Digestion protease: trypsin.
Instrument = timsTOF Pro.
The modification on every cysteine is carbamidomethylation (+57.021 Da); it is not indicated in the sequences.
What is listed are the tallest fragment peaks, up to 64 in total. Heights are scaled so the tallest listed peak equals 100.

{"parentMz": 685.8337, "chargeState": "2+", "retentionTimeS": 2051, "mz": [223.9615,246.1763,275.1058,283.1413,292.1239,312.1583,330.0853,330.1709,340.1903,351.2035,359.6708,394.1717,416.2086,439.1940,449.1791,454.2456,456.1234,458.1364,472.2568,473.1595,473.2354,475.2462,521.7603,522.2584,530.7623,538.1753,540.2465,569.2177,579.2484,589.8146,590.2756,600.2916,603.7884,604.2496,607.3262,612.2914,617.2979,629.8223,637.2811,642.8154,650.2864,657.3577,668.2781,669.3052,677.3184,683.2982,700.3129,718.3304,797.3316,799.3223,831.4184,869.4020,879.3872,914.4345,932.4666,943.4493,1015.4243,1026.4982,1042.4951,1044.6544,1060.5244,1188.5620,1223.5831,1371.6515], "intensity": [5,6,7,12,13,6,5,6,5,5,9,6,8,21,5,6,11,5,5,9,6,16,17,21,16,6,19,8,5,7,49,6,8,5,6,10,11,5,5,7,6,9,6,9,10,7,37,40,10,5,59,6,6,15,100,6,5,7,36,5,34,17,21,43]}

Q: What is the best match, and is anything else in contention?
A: FYQTLQDNDVK
Match probability: 0.99
Could also be: none

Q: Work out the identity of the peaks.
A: 246.18: y2, 283.14: a2, 359.67: y6^2, 416.21: y7^2, 439.19: b3, 473.16: QDND internal, 475.25: y4, 521.76: y9-H2O^2, 522.26: y9-NH3^2, 530.76: y9^2, 540.25: b4, 590.28: y5, 603.79: y10-NH3^2, 612.29: y10^2, 677.32: precursor-NH3^2, 700.31: y6-H2O, 718.33: y6, 831.42: y7, 879.39: b7-NH3, 914.43: y8-H2O, 932.47: y8, 1042.50: y9-H2O, 1060.52: y9, 1223.58: y10

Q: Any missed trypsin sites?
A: No.